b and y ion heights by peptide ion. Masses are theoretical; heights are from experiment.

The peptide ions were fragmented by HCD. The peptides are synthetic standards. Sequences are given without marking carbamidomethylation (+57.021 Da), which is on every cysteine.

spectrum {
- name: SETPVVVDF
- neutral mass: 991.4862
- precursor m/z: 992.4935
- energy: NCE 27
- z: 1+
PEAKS
	MZ 166.086 INT 30 [y1]
	MZ 217.082 INT 80 [b2]
	MZ 281.113 INT 140 [y2]
	MZ 318.130 INT 280 [b3]
	MZ 380.182 INT 60 [y3]
	MZ 415.182 INT 60 [b4]
	MZ 479.250 INT 100 [y4]
	MZ 514.251 INT 640 [b5]
	MZ 613.319 INT 1000 [b6]
	MZ 675.371 INT 800 [y6]
	MZ 712.388 INT 510 [b7]
	MZ 776.419 INT 90 [y7]
	MZ 827.415 INT 130 [b8]
}

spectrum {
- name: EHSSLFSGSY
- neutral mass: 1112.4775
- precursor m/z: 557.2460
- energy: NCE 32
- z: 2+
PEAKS
	MZ 182.081 INT 1000 [y1]
	MZ 267.109 INT 240 [b2]
	MZ 269.113 INT 460 [y2]
	MZ 326.135 INT 40 [y3]
	MZ 354.141 INT 90 [b3]
	MZ 413.167 INT 40 [y4]
	MZ 441.173 INT 110 [b4]
	MZ 554.257 INT 320 [b5]
	MZ 673.319 INT 90 [y6]
	MZ 701.325 INT 270 [b6]
	MZ 760.351 INT 20 [y7]
	MZ 788.357 INT 100 [b7]
	MZ 845.379 INT 150 [b8]
	MZ 932.411 INT 140 [b9]
}

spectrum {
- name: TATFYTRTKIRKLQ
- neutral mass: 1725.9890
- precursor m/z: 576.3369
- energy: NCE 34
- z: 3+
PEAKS
	MZ 147.076 INT 40 [y1]
	MZ 173.092 INT 260 [b2]
	MZ 260.160 INT 10 [y2]
	MZ 274.140 INT 40 [b3]
	MZ 388.255 INT 20 [y3]
	MZ 521.846 INT 10 [y8++]
	MZ 572.370 INT 80 [y9++]
	MZ 653.901 INT 320 [y10++]
	MZ 657.441 INT 20 [y5]
	MZ 727.436 INT 390 [y11++]
	MZ 734.425 INT 10 [b12++]
	MZ 777.959 INT 1000 [y12++]
	MZ 785.536 INT 10 [y6]
	MZ 813.478 INT 210 [y13++]
	MZ 886.583 INT 20 [y7]
}

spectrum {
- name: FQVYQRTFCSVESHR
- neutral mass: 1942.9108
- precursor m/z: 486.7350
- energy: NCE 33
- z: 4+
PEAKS
	MZ 156.593 INT 30 [y2++]
	MZ 175.119 INT 340 [y1]
	MZ 200.109 INT 70 [y3++]
	MZ 264.630 INT 40 [y4++]
	MZ 276.134 INT 520 [b2]
	MZ 292.133 INT 40 [y7+++]
	MZ 312.178 INT 90 [y2]
	MZ 314.164 INT 40 [y5++]
	MZ 357.680 INT 40 [y6++]
	MZ 375.203 INT 80 [b3]
	MZ 399.210 INT 480 [y3]
	MZ 437.695 INT 40 [y7++]
	MZ 462.240 INT 40 [b7++]
	MZ 511.230 INT 80 [y8++]
	MZ 523.912 INT 40 [y12+++]
	MZ 528.253 INT 1000 [y4]
	MZ 535.775 INT 50 [b8++]
	MZ 538.266 INT 20 [b4]
	MZ 556.935 INT 20 [y13+++]
	MZ 561.753 INT 20 [y9++]
	MZ 627.321 INT 200 [y5]
	MZ 639.804 INT 150 [y10++]
	MZ 666.325 INT 20 [b5]
	MZ 703.833 INT 480 [y11++]
	MZ 714.353 INT 290 [y6]
	MZ 785.365 INT 580 [y12++]
	MZ 834.899 INT 40 [y13++]
	MZ 874.384 INT 100 [y7]
	MZ 923.473 INT 30 [b7]
	MZ 1021.452 INT 20 [y8]
}

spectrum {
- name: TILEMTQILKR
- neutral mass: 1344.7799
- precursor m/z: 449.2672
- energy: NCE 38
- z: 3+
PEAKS
	MZ 175.119 INT 530 [y1]
	MZ 215.139 INT 1000 [b2]
	MZ 303.214 INT 200 [y2]
	MZ 328.223 INT 20 [b3]
	MZ 329.224 INT 40 [y5++]
	MZ 379.748 INT 140 [y6++]
	MZ 416.298 INT 390 [y3]
	MZ 445.268 INT 110 [y7++]
	MZ 509.789 INT 70 [y8++]
	MZ 529.382 INT 470 [y4]
	MZ 566.331 INT 30 [y9++]
	MZ 657.441 INT 400 [y5]
	MZ 758.488 INT 710 [y6]
	MZ 889.529 INT 700 [y7]
	MZ 1018.571 INT 260 [y8]
}

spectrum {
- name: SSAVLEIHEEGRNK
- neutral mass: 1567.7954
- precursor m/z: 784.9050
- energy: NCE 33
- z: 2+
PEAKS
	MZ 175.071 INT 60 [b2]
	MZ 246.108 INT 590 [b3]
	MZ 345.177 INT 500 [b4]
	MZ 435.215 INT 110 [y7++]
	MZ 458.261 INT 190 [b5]
	MZ 474.278 INT 210 [y4]
	MZ 491.757 INT 80 [y8++]
	MZ 556.278 INT 150 [y9++]
	MZ 587.304 INT 250 [b6]
	MZ 603.321 INT 240 [y5]
	MZ 612.820 INT 360 [y10++]
	MZ 662.354 INT 90 [y11++]
	MZ 697.873 INT 140 [y12++]
	MZ 700.388 INT 60 [b7]
	MZ 711.852 INT 50 [b13++]
	MZ 732.363 INT 400 [y6]
	MZ 837.446 INT 90 [b8]
	MZ 869.422 INT 1000 [y7]
	MZ 966.489 INT 50 [b9]
	MZ 982.506 INT 550 [y8]
	MZ 1095.532 INT 80 [b10]
	MZ 1111.549 INT 550 [y9]
	MZ 1224.633 INT 670 [y10]
	MZ 1323.702 INT 100 [y11]
	MZ 1394.739 INT 40 [y12]
}

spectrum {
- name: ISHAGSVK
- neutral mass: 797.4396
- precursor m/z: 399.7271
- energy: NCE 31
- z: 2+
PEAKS
	MZ 147.113 INT 440 [y1]
	MZ 201.123 INT 90 [b2]
	MZ 246.181 INT 60 [y2]
	MZ 299.669 INT 1000 [y6++]
	MZ 333.213 INT 20 [y3]
	MZ 338.182 INT 110 [b3]
	MZ 343.185 INT 910 [y7++]
	MZ 390.235 INT 250 [y4]
	MZ 409.219 INT 50 [b4]
	MZ 461.272 INT 700 [y5]
	MZ 466.241 INT 10 [b5]
	MZ 553.273 INT 90 [b6]
	MZ 598.331 INT 420 [y6]
	MZ 652.341 INT 10 [b7]
	MZ 685.363 INT 630 [y7]
}

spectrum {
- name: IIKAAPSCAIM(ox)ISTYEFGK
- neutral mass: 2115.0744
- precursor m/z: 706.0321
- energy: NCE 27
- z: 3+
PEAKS
	MZ 147.113 INT 60 [y1]
	MZ 204.134 INT 140 [y2]
	MZ 227.175 INT 110 [b2]
	MZ 341.218 INT 50 [b7++]
	MZ 351.203 INT 270 [y3]
	MZ 355.270 INT 30 [b3]
	MZ 421.234 INT 110 [b8++]
	MZ 426.307 INT 80 [b4]
	MZ 456.752 INT 240 [b9++]
	MZ 472.740 INT 10 [y8++]
	MZ 480.245 INT 150 [y4]
	MZ 497.345 INT 300 [b5]
	MZ 513.294 INT 100 [b10++]
	MZ 546.258 INT 140 [y9++]
	MZ 586.812 INT 170 [b11++]
	MZ 594.397 INT 20 [b6]
	MZ 602.800 INT 110 [y10++]
	MZ 638.318 INT 10 [y11++]
	MZ 643.309 INT 150 [y5]
	MZ 681.429 INT 40 [b7]
	MZ 686.870 INT 10 [b13++]
	MZ 718.333 INT 20 [y12++]
	MZ 744.356 INT 260 [y6]
	MZ 810.376 INT 210 [y14++]
	MZ 831.388 INT 1000 [y7]
	MZ 841.460 INT 90 [b8]
	MZ 845.894 INT 30 [y15++]
	MZ 881.413 INT 20 [y16++]
	MZ 912.497 INT 570 [b9]
	MZ 944.472 INT 690 [y8]
	MZ 945.460 INT 290 [y17++]
	MZ 1002.002 INT 10 [y18++]
	MZ 1025.581 INT 170 [b10]
	MZ 1091.508 INT 680 [y9]
	MZ 1172.617 INT 100 [b11]
	MZ 1204.592 INT 130 [y10]
	MZ 1275.629 INT 40 [y11]
}

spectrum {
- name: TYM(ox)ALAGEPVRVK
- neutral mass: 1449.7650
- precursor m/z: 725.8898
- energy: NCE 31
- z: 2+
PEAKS
	MZ 147.113 INT 40 [y1]
	MZ 246.181 INT 30 [y2]
	MZ 265.118 INT 110 [b2]
	MZ 402.282 INT 60 [y3]
	MZ 412.154 INT 250 [b3]
	MZ 483.191 INT 290 [b4]
	MZ 593.834 INT 170 [y11++]
	MZ 596.275 INT 70 [b5]
	MZ 598.404 INT 450 [y5]
	MZ 603.303 INT 70 [b11++]
	MZ 675.366 INT 40 [y12++]
	MZ 727.446 INT 110 [y6]
	MZ 784.468 INT 750 [y7]
	MZ 855.505 INT 1000 [y8]
	MZ 968.589 INT 360 [y9]
	MZ 1039.626 INT 390 [y10]
	MZ 1186.661 INT 120 [y11]
	MZ 1304.667 INT 20 [b12]
}

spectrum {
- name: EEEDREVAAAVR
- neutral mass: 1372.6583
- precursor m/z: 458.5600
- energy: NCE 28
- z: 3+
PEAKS
	MZ 175.119 INT 110 [y1]
	MZ 208.634 INT 50 [y4++]
	MZ 244.153 INT 50 [y5++]
	MZ 259.092 INT 30 [b2]
	MZ 274.187 INT 110 [y2]
	MZ 345.224 INT 410 [y3]
	MZ 416.262 INT 760 [y4]
	MZ 436.259 INT 100 [y8++]
	MZ 487.299 INT 1000 [y5]
	MZ 493.773 INT 240 [y9++]
	MZ 558.294 INT 630 [y10++]
	MZ 586.367 INT 70 [y6]
	MZ 622.815 INT 150 [y11++]
	MZ 788.306 INT 40 [b6]
	MZ 887.374 INT 20 [b7]
}